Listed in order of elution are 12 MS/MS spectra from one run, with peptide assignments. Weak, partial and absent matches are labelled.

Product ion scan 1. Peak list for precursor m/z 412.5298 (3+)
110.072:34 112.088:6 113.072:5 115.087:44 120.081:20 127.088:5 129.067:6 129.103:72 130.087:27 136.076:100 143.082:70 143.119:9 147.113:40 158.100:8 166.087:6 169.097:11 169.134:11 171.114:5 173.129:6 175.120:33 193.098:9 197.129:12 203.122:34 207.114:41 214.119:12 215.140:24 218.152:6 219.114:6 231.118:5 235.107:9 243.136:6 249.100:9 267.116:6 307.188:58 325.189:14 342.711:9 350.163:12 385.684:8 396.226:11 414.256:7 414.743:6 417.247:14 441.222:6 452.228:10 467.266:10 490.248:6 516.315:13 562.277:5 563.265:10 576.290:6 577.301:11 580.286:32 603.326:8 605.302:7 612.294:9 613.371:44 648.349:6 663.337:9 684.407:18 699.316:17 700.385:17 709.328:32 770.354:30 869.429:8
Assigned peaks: 136.076 = Imm-Y, 207.114 = a(2), 110.072 = Imm-H, 175.120 = y(1), 770.354 = y(7), 699.316 = y(6), 350.163 = y(6)++, 235.107 = b(2), 612.294 = y(5), 869.429 = y(8), 385.684 = y(7)++, 112.088 = Imm-R-NH3, 441.222 = y(3)
Match: AYMVASGNHER isolated at M+1
Est. probability: 75%
Other possibilities: LEDQSTTDAGAK, 15%

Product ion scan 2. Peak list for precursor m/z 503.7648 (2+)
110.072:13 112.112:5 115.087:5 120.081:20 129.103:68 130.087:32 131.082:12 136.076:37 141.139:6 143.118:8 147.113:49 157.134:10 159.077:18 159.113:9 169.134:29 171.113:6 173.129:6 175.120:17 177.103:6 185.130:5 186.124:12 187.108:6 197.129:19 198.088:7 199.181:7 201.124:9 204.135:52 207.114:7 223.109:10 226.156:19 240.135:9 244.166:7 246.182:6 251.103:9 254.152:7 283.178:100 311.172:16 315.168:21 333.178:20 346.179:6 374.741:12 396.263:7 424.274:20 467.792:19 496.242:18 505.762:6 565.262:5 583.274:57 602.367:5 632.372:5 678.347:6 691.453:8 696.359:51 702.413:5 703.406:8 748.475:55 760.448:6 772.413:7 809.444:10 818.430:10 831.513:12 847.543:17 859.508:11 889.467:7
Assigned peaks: 283.178 = a(4), 129.103 = y(1)-H2O, 583.274 = y(5), 204.135 = y(2), 696.359 = y(6), 147.113 = y(1), 136.076 = Imm-Y, 130.087 = y(1)-NH3, 315.168 = y(3)-H2O, 333.178 = y(3), 496.242 = y(4), 311.172 = b(4), 186.124 = y(2)-H2O, 809.444 = y(7), 254.152 = int GT(-18.01)L, 198.088 = b(3), 187.108 = y(2)-NH3, 678.347 = y(6)-H2O, 565.262 = y(5)-H2O
Match: GGT(-18.01)LISYEGK
Est. probability: 85%
Calculated mass: 1005.5131 Da

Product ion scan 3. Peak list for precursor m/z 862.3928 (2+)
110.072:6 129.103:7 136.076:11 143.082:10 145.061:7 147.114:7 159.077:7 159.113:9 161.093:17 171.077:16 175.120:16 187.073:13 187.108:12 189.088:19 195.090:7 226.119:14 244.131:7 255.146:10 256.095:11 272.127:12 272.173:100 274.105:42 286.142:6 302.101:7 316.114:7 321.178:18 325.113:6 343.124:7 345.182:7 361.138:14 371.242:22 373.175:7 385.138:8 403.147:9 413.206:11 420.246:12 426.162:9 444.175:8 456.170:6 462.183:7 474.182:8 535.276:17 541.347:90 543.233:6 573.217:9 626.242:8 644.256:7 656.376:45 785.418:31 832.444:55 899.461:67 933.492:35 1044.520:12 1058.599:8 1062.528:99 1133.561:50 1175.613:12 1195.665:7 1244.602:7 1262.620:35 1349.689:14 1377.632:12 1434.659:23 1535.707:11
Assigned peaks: 272.173 = y(2), 1062.528 = y(9), 541.347 = y(5), 899.461 = y(8), 1133.561 = y(10), 656.376 = y(6), 274.105 = int TGD, 785.418 = y(7), 1434.659 = y(13), 371.242 = y(3), 189.088 = b(2), 161.093 = a(2), 171.077 = b(2)-H2O, 175.120 = y(1), 361.138 = int STGD, 1044.520 = y(9)-H2O, 1377.632 = y(12), 272.127 = b(3)-H2O, 256.095 = int TGD-H2O, 136.076 = Imm-Y, 1535.707 = y(14), 255.146 = y(2)-NH3, 573.217 = b(6)-H2O, 403.147 = int TGDE, 444.175 = b(5)-H2O, 644.256 = b(7)-H2O, 316.114 = int DEA, 1244.602 = y(11)-H2O, 159.077 = int TG, 462.183 = b(5), 302.101 = int GDE, 286.142 = int N(+0.98)GL
Match: TSTGDEAYNEN(+0.98)GLVPR
Est. probability: 99%
Calculated mass: 1722.7697 Da

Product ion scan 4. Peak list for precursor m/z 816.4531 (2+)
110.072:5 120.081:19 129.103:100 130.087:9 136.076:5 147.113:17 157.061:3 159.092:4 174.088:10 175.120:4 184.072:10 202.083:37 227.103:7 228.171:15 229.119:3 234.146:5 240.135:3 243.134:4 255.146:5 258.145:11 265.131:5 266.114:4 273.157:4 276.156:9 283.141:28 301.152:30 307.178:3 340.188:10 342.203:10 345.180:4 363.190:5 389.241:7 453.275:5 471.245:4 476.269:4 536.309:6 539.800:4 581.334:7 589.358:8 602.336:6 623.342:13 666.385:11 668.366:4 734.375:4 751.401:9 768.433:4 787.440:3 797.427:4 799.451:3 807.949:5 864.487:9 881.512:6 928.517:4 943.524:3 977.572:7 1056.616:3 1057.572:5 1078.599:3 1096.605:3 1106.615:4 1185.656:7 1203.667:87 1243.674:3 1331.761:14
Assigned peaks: 129.103 = y(1)-H2O, 1203.667 = y(10), 202.083 = b(2), 301.152 = b(3), 283.141 = b(3)-H2O, 120.081 = Imm-F, 147.113 = y(1), 228.171 = int VK, 1331.761 = y(11), 623.342 = y(5), 666.385 = y(11)++, 258.145 = y(2)-H2O, 174.088 = a(2), 340.188 = int PEL, 184.072 = b(2)-H2O, 276.156 = y(2), 751.401 = y(6), 130.087 = y(1)-NH3, 864.487 = y(7), 581.334 = int PELLQ, 389.241 = y(3), 1185.656 = y(10)-H2O, 227.103 = int PE, 977.572 = y(8), 536.309 = y(4), 602.336 = y(10)++, 881.512 = b(8), 453.275 = int PELL, 807.949 = precursor-NH3++, 1106.615 = y(9), 243.134 = int EL, 668.366 = int PELLQS, 273.157 = a(3), 768.433 = b(7), 539.800 = b(10)-H2O++, 734.375 = y(6)-NH3, 1078.599 = b(10)-H2O, 1243.674 = b(11), 1096.605 = b(10)
Match: NSVKPELLQSFLEK
Est. probability: 99%
Calculated mass: 1630.8930 Da

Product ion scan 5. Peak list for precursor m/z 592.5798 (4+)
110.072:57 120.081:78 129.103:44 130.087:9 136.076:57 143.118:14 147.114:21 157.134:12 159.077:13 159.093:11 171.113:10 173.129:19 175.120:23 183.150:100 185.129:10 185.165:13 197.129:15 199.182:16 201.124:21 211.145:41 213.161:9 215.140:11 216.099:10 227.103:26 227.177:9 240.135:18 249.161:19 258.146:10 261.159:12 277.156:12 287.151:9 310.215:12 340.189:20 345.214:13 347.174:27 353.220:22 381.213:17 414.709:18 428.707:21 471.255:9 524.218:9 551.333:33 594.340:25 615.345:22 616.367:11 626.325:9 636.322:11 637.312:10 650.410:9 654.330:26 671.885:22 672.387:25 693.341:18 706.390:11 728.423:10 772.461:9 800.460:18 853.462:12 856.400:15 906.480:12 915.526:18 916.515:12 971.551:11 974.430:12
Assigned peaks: 110.072 = Imm-H, 129.103 = y(1)-H2O, 551.333 = y(5), 654.330 = b(5), 672.387 = y(12)++ iso1, 671.885 = y(12)++, 615.345 = y(11)++, 147.114 = y(1), 340.189 = int PEL, 800.460 = y(15)++, 915.526 = y(8), 240.135 = int IGS-H2O, 381.213 = y(7)-NH3++, 636.322 = b(5)-H2O, 159.093 = Imm-W, 258.146 = int IGS, 728.423 = y(13)++, 637.312 = b(5)-NH3, 287.151 = a(2), 650.410 = y(6), 130.087 = y(1)-NH3, 524.218 = b(4)-NH3
Match: QWPELIGSLLSNIHQVPAHVK isolated at M+1
Est. probability: 90%
Calculated mass: 2365.2906 Da

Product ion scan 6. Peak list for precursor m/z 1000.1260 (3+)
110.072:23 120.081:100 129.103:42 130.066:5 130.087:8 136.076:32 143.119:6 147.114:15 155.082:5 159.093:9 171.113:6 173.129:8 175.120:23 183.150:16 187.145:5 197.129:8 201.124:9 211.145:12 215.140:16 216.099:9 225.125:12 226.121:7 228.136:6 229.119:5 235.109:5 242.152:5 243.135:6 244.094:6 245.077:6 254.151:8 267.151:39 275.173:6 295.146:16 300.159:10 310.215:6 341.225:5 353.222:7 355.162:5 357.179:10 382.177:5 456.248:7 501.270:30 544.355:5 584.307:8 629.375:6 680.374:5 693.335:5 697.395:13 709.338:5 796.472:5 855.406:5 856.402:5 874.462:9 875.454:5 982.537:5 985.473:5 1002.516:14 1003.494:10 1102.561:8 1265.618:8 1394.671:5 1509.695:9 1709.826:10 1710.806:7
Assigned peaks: none
Match: unknown

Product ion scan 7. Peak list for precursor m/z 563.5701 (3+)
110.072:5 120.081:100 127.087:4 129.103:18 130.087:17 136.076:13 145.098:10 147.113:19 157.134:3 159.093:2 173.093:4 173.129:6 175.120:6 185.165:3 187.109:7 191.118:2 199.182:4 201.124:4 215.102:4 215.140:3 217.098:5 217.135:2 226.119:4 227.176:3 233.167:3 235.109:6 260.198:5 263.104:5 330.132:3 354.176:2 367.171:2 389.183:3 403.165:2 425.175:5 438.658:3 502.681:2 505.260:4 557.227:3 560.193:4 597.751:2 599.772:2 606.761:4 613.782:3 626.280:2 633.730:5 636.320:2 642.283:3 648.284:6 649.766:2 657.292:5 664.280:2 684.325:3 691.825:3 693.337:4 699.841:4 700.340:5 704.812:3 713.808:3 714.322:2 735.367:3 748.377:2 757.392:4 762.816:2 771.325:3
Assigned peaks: 120.081 = Imm-F, 147.113 = y(1), 129.103 = y(1)-H2O, 130.087 = y(1)-NH3, 136.076 = Imm-Y, 187.109 = int DV-CO, 235.109 = a(2), 263.104 = b(2), 260.198 = y(2), 606.761 = y(10)++, 215.102 = int DV, 557.227 = y(9)++, 713.808 = y(12)++, 330.132 = int DVD, 771.325 = y(13)++, 664.280 = y(11)++, 762.816 = y(13)-NH3++, 597.751 = y(10)-H2O++
Match: FDVDVFDSTSDYLK, carrying a calcium ion in place of two protons (+37.947 Da) at an undetermined site
Est. probability: 90%

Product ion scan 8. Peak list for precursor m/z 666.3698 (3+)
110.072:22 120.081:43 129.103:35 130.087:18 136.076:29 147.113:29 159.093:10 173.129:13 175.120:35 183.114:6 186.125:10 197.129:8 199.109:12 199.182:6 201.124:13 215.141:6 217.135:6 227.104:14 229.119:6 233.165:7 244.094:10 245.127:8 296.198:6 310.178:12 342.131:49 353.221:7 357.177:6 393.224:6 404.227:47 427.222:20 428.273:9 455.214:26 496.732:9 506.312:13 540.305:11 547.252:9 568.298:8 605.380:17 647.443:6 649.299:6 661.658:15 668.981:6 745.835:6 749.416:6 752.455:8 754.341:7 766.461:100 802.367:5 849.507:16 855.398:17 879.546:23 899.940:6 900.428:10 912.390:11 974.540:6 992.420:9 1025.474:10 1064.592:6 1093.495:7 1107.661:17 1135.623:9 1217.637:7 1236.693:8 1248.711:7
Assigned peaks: 120.081 = Imm-F, 175.120 = y(1), 110.072 = Imm-H, 605.380 = y(5), 849.507 = y(7), 506.312 = y(4), 201.124 = a(2), 1135.623 = y(10), 752.455 = y(6), 1248.711 = y(11), 393.224 = y(3), 1064.592 = y(9), 357.177 = b(3), 229.119 = b(2)
Match: LN(+0.98)QGVVHLATNPFVLAFR
Est. probability: 98%
Calculated mass: 1996.0894 Da

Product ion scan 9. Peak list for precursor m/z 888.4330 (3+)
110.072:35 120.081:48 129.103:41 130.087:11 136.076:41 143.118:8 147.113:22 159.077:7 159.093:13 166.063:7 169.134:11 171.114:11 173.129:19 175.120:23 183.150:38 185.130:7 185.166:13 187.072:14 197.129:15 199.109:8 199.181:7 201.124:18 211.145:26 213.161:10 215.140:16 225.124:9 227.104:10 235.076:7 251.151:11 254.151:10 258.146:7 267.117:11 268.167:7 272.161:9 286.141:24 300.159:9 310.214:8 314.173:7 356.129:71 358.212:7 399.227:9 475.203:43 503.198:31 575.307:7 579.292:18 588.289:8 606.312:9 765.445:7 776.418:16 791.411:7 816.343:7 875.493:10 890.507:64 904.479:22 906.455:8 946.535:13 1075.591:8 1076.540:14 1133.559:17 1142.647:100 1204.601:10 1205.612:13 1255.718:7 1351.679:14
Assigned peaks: 136.076 = Imm-Y, 110.072 = Imm-H, 286.141 = b(3), 175.120 = y(1), 579.292 = y(5), 187.072 = b(2), 159.093 = Imm-W, 1205.612 = y(11), 399.227 = b(4), 258.146 = a(3), 159.077 = a(2)
Match: DAVILGSEDYAHWDVVEALPSYGR isolated at M+1
Est. probability: 50%

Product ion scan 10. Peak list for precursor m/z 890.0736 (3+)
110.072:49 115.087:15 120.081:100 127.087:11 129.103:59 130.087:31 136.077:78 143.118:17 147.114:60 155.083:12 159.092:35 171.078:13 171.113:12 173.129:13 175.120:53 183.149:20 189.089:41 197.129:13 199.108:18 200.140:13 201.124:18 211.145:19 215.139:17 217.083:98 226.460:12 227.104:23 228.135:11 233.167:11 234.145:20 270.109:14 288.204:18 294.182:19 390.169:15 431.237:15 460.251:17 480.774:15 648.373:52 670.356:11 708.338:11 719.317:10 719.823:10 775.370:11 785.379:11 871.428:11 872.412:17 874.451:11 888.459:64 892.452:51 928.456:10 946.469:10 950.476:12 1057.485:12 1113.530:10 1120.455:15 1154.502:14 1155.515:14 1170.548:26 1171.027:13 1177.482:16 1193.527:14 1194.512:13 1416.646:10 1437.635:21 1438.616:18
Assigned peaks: 120.081 = Imm-F, 217.083 = b(2), 136.077 = Imm-Y, 147.114 = y(1), 129.103 = y(1)-H2O, 648.373 = y(6), 189.089 = a(2), 130.087 = y(1)-NH3, 1437.635 = y(13), 234.145 = y(2), 390.169 = int PEY
Match: SEIPEYLNGEVPGDYGYDPFGLSK with a sodium ion in place of a proton (+21.982 Da); the site is not settled
Est. probability: 40%

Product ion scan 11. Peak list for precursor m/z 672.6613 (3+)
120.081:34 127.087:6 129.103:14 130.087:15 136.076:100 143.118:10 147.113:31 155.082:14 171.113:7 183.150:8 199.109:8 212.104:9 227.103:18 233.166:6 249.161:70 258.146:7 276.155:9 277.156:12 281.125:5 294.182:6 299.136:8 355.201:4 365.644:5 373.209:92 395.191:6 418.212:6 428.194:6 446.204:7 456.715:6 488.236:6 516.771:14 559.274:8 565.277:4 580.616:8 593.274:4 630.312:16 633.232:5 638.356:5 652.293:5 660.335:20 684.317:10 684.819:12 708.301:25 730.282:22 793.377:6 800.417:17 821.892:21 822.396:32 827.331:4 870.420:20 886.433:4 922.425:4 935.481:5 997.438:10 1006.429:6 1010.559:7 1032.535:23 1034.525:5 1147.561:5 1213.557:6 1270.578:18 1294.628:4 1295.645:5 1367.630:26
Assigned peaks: 136.076 = Imm-Y, 373.209 = y(3), 249.161 = a(2), 120.081 = Imm-F, 822.396 = y(16)++ iso1, 147.113 = y(1), 821.892 = y(16)++, 870.420 = y(17)++, 227.103 = int PE, 800.417 = y(8), 630.312 = y(6), 130.087 = y(1)-NH3, 129.103 = y(1)-H2O, 155.082 = int PG, 277.156 = b(2), 143.118 = int LG-CO, 212.104 = int PGG, 276.155 = y(2), 580.616 = y(17)+++, 559.274 = y(5), 199.109 = int PE-CO, 299.136 = int PGGS, 171.113 = int LG, 1010.559 = y(10), 258.146 = y(2)-H2O, 446.204 = int PGGSF, 1006.429 = b(9), 793.377 = y(15)++, 488.236 = y(4), 127.087 = int PG-CO, 1147.561 = y(11), 1294.628 = y(12), 355.201 = y(3)-H2O, 593.274 = int PGGSFF, 565.277 = y(11)-H2O++
Match: LYPGGSFFDPLGLAADPEK with a sodium ion in place of a proton (+21.982 Da); the site is not settled
Est. probability: 90%

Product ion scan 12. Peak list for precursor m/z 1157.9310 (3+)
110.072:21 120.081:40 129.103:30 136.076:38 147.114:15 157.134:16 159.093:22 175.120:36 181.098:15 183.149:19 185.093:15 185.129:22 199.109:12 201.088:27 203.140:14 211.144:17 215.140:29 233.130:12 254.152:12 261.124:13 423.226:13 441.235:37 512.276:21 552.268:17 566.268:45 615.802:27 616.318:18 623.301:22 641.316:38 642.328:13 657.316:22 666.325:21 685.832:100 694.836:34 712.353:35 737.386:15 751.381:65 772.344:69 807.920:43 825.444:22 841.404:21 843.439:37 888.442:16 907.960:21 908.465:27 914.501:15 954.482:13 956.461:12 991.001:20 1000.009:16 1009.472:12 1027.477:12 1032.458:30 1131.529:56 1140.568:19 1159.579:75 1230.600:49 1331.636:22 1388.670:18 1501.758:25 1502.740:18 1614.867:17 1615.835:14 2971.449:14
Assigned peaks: 685.832 = b(13)-H2O++, 772.344 = b(7), 751.381 = b(14)++, 1131.529 = b(10), 1230.600 = b(11), 566.268 = b(10)++, 807.920 = b(15)++, 136.076 = Imm-Y, 641.316 = int PTLEAE, 843.439 = b(16)++, 441.235 = int EPTL, 694.836 = b(13)++, 1032.458 = b(9), 215.140 = int TI, 908.465 = b(17)++ iso1, 615.802 = b(11)++, 201.088 = int AE, 1501.758 = b(14), 159.093 = Imm-W, 185.129 = y(2)-H2O, 1331.636 = b(12), 657.316 = b(6), 666.325 = b(12)++, 512.276 = int PTLEA, 907.960 = b(17)++, 1388.670 = b(13), 1000.009 = b(19)-H2O++, 181.098 = int PT-H2O, 203.140 = y(2), 261.124 = int PY, 199.109 = int PT, 233.130 = int PY-CO
Match: RPASNMDPYVVTGLLAETTILWEPTLEAEALA
Est. probability: 90%
Calculated mass: 3470.7643 Da

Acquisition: The digesting enzyme was trypsin. Peptide fragmentation: HCD.